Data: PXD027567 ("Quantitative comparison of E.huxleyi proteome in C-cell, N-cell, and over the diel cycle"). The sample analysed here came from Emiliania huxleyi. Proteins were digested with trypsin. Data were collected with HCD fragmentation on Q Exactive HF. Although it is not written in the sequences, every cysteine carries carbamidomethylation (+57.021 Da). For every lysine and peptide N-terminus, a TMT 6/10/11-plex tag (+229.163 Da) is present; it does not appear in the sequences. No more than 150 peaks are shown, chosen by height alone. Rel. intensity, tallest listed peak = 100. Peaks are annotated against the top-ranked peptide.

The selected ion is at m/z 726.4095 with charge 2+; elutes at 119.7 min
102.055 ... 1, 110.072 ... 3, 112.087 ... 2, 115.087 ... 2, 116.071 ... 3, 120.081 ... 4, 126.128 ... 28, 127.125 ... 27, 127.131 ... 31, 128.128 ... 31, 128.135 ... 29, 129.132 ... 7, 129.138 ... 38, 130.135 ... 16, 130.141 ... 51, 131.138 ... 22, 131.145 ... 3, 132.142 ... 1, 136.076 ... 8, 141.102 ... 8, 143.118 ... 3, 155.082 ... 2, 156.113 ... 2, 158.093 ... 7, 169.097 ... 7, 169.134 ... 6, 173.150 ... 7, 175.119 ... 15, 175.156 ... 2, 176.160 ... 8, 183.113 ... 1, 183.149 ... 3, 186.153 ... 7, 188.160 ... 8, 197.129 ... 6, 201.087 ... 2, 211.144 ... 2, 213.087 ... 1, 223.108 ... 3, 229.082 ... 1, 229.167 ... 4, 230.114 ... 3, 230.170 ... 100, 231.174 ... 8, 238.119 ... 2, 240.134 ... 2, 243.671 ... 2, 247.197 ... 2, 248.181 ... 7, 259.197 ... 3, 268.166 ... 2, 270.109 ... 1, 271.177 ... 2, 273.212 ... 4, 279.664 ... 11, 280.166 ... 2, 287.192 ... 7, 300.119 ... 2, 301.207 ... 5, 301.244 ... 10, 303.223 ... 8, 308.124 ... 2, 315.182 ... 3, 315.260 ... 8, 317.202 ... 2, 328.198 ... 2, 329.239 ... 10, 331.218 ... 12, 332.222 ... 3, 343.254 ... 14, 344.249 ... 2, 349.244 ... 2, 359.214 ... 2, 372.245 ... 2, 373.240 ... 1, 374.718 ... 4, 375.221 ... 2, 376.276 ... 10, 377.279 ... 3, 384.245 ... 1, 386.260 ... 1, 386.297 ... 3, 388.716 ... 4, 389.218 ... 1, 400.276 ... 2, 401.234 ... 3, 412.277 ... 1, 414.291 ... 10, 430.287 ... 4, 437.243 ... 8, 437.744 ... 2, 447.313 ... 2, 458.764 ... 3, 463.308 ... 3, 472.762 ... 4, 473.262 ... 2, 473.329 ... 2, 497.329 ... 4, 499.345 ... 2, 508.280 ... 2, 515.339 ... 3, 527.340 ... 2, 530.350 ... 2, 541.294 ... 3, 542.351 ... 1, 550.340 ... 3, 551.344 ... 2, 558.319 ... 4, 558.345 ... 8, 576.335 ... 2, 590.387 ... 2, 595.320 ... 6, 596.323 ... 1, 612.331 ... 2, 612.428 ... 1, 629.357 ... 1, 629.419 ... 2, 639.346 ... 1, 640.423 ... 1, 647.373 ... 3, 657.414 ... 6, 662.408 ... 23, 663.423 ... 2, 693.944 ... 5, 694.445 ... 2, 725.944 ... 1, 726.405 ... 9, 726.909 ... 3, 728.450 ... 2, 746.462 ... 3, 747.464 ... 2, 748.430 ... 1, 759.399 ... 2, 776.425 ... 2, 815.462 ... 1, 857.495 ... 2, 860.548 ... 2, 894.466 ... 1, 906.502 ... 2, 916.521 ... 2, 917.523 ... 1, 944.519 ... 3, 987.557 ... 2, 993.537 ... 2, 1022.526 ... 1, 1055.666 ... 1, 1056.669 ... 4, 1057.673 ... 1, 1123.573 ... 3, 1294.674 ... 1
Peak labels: 175.119 (y1 +R) | 595.320 (y5) | 894.466 (y8 +VAE) | 1022.526 (y9 +Q) | 1123.573 (y10 +T) | 329.239 (b1 +V) | 430.287 (b2 +T) | 558.345 (b3 +Q) | 657.414 (b4 +V) | 728.450 (b5 +A) | 857.495 (b6 +E) | 944.519 (b7 +S) | 158.093 (y1-NH3) | 271.177 (y2-NH3) | 328.198 (y3-NH3) | 412.277 (b2-H2O) | 301.244 (a1) | 530.350 (a3) | 629.419 (a4) | 726.405 (p^2+) | 102.055 (imm E) | 112.087 (imm R-NH3) | 136.076 (imm Y) | 230.170 (intact tag) | 126.128 (reporter) | 127.125 (reporter) | 127.131 (reporter) | 128.128 (reporter) | 128.135 (reporter) | 129.132 (reporter) | 129.138 (reporter) | 130.135 (reporter) | 130.141 (reporter) | 131.138 (reporter) | 131.145 (reporter) | 132.142 (reporter 13C) | 231.174 (intact tag 13C) | 596.323 (y5 13C) | 726.909 (p^2+ 13C)
Interpretation: VTQVAESYGLR
Estimated probability: 0.99
Modified residues: only the fixed ones
Mass error: +4.2 ppm
Cleavages seen: 8 of 10
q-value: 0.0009
Measured neutral mass: 1450.804 Da
Order not fixed by the main ion series: Y8-L10